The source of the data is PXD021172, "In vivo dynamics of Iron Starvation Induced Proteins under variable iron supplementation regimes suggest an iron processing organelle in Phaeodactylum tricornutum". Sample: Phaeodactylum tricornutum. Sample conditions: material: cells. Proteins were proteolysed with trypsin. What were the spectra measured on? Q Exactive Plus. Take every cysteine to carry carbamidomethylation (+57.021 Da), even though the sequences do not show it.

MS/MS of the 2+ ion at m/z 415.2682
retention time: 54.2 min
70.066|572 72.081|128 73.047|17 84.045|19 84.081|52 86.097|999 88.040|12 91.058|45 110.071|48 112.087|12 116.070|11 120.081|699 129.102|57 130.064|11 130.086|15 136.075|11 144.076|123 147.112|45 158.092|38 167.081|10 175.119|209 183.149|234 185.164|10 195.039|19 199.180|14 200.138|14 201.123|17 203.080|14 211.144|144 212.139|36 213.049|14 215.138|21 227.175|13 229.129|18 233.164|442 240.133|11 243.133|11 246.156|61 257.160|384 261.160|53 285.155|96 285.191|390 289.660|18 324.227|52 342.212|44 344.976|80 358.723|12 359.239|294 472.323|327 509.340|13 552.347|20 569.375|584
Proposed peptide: LFPLLAR (0.99)
Modifications: none
Calculated monoisotopic mass: 828.5222 Da
Matched intensity: 79%
Bond coverage: 6 of 6
Order not fixed by the main ion series: none
Assigned peaks: 70.066 -> imm(P), 86.097 -> imm(L/I), 112.087 -> imm(R-17), 120.081 -> imm(F), 158.092 -> y1-17, 175.119 -> y1, 183.149 -> int(PL-28), 199.180 -> int(LL-28), 211.144 -> int(PL), 227.175 -> int(LL), 229.129 -> y2-17, 233.164 -> a2, 246.156 -> y2, 261.160 -> b2, 285.191 -> y5^2+, 324.227 -> int(PLL), 342.212 -> y3-17, 358.723 -> y6^2+, 359.239 -> y3, 472.323 -> y4, 552.347 -> y5-17, 569.375 -> y5